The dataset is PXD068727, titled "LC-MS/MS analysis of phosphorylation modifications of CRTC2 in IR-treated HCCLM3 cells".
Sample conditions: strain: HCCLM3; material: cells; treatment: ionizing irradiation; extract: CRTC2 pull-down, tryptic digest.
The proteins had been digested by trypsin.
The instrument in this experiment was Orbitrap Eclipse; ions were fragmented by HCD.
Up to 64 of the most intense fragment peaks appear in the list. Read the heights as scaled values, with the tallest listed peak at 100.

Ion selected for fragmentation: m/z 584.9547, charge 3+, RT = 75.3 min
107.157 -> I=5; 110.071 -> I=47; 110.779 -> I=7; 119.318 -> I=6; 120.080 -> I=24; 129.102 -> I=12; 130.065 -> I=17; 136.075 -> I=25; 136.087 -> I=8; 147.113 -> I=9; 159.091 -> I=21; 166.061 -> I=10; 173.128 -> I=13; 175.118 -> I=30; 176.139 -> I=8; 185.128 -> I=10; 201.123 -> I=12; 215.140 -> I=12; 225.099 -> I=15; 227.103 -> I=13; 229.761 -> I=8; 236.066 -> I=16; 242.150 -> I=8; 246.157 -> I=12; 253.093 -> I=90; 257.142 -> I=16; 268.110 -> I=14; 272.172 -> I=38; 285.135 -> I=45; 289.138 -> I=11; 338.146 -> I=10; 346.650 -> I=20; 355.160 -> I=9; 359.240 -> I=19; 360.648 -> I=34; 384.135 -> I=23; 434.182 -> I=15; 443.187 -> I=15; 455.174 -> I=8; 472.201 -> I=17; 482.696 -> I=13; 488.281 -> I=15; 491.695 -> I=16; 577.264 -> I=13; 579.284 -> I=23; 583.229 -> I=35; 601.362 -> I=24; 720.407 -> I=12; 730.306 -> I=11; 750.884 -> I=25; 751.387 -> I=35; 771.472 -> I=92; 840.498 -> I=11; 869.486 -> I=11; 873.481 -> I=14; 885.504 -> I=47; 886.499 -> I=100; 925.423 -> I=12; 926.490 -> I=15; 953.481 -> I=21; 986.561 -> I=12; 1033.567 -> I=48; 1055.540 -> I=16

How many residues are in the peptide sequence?
Residue count: 15.

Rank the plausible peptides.
DHMAQHFN[Deamidated]GLLEIAR
P(correct): 99%
Also possible: none

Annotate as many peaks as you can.
886.499 y8
771.472 y7
253.093 b2
1033.567 y9
110.071 immonium H
285.135 int(HF)
751.387 y13++ iso1
583.229 b5
360.648 b6++
175.118 y1
750.884 y13++
120.080 immonium F
601.362 y5
384.135 b3
579.284 precursor-NH3+++
359.240 y3
257.142 int(HF-CO)
491.695 b8++
225.099 a2
488.281 y4
434.182 b7++
246.157 y2
185.128 int(IA)
455.174 b4

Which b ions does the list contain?
b2, b3, b4, b5, b6, b7 and b8.